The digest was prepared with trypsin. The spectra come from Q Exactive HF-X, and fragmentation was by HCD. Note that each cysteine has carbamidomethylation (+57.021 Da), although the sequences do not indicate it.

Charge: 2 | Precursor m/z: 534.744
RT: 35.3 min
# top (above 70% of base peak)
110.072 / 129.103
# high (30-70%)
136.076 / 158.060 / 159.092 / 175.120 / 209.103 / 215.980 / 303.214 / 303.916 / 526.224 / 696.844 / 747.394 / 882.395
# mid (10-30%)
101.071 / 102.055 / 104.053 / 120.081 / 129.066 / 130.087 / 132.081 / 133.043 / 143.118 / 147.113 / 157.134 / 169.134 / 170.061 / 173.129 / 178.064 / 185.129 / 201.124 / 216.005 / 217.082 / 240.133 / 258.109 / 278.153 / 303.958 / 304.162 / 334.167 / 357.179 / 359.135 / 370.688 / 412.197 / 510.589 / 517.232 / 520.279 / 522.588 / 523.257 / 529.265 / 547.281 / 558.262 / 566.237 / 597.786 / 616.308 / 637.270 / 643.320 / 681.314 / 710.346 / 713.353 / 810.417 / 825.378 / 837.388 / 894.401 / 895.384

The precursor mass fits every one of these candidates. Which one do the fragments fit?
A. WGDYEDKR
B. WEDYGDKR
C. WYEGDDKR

A (WGDYEDKR).

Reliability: confident
Fragment ions: 102.055: immonium E, 136.076: immonium Y, 159.092: immonium W, 175.120: y1, 303.214: y2, 359.135: b3, 526.224: p-NH3++, 547.281: y4, 710.346: y5, 825.378: y6, 882.395: y7